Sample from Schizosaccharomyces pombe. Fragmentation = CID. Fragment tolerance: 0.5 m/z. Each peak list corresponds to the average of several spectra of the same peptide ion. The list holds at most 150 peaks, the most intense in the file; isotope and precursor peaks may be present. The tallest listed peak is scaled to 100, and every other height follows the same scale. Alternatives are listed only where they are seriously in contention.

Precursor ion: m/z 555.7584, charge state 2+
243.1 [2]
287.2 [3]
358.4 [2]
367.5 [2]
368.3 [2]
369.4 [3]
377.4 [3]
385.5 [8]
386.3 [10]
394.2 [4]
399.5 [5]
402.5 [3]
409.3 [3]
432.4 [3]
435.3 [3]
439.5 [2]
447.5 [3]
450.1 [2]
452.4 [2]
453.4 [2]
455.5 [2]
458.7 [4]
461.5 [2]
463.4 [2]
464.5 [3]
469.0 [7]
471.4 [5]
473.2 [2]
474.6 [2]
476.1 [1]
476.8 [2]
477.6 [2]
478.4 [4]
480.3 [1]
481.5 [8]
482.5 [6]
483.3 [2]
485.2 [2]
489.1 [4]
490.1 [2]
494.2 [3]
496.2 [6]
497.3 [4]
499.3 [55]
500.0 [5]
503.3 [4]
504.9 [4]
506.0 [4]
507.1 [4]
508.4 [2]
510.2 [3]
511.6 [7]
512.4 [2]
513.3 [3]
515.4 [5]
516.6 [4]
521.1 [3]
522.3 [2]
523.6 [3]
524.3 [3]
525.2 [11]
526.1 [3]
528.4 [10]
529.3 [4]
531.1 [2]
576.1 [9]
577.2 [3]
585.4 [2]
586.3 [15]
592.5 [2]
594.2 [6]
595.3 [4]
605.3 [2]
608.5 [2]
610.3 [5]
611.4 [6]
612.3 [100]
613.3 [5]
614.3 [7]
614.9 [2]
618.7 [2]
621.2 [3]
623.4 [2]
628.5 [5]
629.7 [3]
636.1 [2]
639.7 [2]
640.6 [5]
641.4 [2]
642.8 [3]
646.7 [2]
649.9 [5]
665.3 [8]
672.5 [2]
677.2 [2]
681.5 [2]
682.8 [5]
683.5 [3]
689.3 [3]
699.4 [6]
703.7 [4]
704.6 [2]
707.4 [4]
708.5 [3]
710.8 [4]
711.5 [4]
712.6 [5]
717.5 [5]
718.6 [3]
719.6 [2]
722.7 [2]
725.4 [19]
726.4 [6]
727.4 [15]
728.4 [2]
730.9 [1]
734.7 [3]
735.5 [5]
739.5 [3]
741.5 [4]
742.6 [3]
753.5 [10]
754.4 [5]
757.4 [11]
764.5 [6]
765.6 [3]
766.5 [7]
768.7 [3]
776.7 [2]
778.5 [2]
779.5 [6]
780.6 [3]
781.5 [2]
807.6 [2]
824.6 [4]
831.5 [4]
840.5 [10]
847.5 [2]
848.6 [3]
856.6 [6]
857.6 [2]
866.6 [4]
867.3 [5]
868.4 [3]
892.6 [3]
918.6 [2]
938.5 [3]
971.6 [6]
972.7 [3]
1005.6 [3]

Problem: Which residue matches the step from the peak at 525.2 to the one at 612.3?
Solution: Gap of 87.1 observed, consistent with residue mass 87.0 for serine (S).

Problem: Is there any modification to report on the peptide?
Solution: The answer is no.

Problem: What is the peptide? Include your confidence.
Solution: SAQVLSMNSSS (prob. 0.99)

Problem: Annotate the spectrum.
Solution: 394.2 y4 | 525.2 y5 | 612.3 y6 | 725.4 y7 | 287.2 b3 | 386.3 b4 | 499.3 b5 | 586.3 b6 | 831.5 b8 | 699.4 b7-H2O | 526.1 y5 isotope | 613.3 y6 isotope | 726.4 y7 isotope

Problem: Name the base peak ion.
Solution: The peak at m/z 612.3 belongs to y6, i.e. the last 6 residues (SMNSSS), charge 1+.

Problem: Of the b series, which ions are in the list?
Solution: b3, b4, b5, b6 and b8.

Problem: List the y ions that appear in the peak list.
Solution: y4, y5, y6 and y7.

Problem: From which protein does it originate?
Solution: Alpha,alpha-trehalose-phosphate synthase [UDP-forming] (tps1, P40387), residues 503 to 513.